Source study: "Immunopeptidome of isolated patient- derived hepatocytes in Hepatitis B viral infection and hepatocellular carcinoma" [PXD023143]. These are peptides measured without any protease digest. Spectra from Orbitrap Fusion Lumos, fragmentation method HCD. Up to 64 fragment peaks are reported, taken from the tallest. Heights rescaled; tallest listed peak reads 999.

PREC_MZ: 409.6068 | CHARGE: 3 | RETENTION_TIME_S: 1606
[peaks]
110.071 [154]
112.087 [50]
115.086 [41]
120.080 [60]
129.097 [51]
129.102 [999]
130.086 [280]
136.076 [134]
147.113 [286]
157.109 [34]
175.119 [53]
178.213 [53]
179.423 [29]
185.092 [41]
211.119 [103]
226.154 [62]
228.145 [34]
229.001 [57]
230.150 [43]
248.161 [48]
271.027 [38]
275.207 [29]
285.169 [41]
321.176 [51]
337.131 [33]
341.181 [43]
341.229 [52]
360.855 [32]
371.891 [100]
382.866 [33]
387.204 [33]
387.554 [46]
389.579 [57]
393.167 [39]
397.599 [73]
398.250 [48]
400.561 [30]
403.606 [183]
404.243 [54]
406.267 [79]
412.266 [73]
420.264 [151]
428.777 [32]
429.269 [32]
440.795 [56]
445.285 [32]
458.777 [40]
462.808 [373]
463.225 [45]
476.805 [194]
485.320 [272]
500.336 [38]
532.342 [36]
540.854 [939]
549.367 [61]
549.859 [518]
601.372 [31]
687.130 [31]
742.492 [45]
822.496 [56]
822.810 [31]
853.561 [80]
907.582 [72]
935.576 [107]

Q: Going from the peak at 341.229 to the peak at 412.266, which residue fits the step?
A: Taking the difference yields 71.037, in agreement with alanine (A), residue mass 71.037.

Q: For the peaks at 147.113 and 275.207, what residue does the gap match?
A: gap=128.094; residue=lysine (K); residue mass=128.095

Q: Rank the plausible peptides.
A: ARIAIRGTIKK, probability 0.99

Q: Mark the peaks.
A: immonium R-NH3 = 112.087 | y1-H2O = 129.102 | y1-NH3 = 130.086 | y1 = 147.113 | b2-NH3 = 211.119 | b2 = 228.145 | y2 = 275.207 | b3 = 341.229 | int(AIRG) = 398.250 | p-H2O+++ = 403.606 | b4 = 412.266 | b8++ = 420.264 | b9++ = 476.805 | y9++ = 500.336 | b10-NH3++ = 532.342 | b10++ = 540.854 | b8-NH3 = 822.496 | b9-NH3 = 935.576

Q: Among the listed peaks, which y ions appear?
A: y1, y2 and y9.

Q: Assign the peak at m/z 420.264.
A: m/z 420.264 is b8++: the first 8 residues (ARIAIRGT), charge 2+.

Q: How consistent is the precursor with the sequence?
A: Since the calculated m/z is 409.6067, the error works out to +0.2 ppm.

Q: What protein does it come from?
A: Protein-L-isoaspartate O-methyltransferase domain-containing protein 2 (PCMTD2, Q9NV79), residues 247 to 257.